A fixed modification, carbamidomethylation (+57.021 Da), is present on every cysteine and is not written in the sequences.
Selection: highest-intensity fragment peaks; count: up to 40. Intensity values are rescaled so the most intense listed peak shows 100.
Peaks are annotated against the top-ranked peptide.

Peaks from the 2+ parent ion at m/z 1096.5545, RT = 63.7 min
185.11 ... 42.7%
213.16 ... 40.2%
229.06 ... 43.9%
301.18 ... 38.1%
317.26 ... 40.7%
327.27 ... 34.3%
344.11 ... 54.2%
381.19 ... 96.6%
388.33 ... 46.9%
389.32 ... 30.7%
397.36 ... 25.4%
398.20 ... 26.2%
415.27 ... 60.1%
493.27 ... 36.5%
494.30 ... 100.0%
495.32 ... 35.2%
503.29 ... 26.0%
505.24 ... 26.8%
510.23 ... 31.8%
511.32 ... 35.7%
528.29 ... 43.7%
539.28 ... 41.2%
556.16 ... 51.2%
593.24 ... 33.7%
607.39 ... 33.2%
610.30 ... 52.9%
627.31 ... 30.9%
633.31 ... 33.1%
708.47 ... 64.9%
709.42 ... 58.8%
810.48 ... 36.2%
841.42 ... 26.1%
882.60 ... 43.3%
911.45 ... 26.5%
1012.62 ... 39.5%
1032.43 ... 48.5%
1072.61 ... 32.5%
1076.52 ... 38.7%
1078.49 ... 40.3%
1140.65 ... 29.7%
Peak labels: 494.30 y(4), 381.19 y(3), 610.30 b(6)-NH3, 556.16 b(5), 528.29 a(5), 185.11 a(2), 213.16 b(2), 1076.52 y(10), 495.32 y(4) isotope, 327.27 b(3), 593.24 y(5), 627.31 b(6), 841.42 b(8)
Matches:
1) VLNNDAITFQTTSGHVISM(+15.99)K: 0.90
PTMs: oxidation on M19
Calculated mass: 2191.0943 Da
Error: +0.1 ppm
Intensity explained: 37%
Protein match: YomR (SPN3US_0168, G5DER1)
Organism: Salmonella phage
Precursor neutral mass: 2191.094 Da

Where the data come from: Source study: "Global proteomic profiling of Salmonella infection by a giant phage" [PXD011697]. The origin of the sample is Salmonella phage SPN3US. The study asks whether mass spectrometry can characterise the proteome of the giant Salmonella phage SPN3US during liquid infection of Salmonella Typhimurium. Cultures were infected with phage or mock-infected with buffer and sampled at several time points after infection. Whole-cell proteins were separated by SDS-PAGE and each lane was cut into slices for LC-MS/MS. The sample: material: cells; medium: M9CA medium with glucose. Peptides were generated by digestion with trypsin. Instrument of acquisition: Orbitrap Fusion Lumos. Fragment tolerance: 0.5 m/z.